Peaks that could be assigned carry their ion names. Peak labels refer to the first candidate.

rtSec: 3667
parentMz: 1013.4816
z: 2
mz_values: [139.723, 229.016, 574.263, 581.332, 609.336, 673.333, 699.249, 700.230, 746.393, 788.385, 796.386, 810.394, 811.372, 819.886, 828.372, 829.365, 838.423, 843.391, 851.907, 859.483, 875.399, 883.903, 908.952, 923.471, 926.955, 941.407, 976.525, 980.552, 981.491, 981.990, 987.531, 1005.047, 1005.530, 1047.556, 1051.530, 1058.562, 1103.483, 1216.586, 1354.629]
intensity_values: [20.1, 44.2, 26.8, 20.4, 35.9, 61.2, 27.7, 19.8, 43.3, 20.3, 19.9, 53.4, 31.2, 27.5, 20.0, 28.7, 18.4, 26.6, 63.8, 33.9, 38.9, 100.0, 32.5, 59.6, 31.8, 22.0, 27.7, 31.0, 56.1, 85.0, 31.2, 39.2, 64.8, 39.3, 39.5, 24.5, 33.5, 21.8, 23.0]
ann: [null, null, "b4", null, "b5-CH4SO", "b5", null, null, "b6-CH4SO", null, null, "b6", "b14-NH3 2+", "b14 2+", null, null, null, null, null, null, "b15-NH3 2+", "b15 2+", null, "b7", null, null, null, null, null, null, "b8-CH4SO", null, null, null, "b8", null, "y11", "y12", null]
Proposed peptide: [Formyl]-M[Oxidation]REIVHIQAGQC[Carbamidomethyl]GNQIGA
Confidence: very low, 20%
Could also be: [Formyl]-M[Oxidation]REIVHLQAGQC[Carbamidomethyl]GNQIGA, very low, 20%
The I/L forms fit the peaks equally well.

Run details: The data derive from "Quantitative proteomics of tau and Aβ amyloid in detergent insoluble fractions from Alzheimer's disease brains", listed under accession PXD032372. Origin (species): Homo sapiens. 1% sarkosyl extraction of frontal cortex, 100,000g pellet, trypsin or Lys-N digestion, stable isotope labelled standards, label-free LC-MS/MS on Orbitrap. Sample details: material: frontal cortex; clinical group: Alzheimer's disease. For digestion, Lys-N was used. Spectra were acquired by HCD fragmentation; the instrument was Orbitrap Eclipse.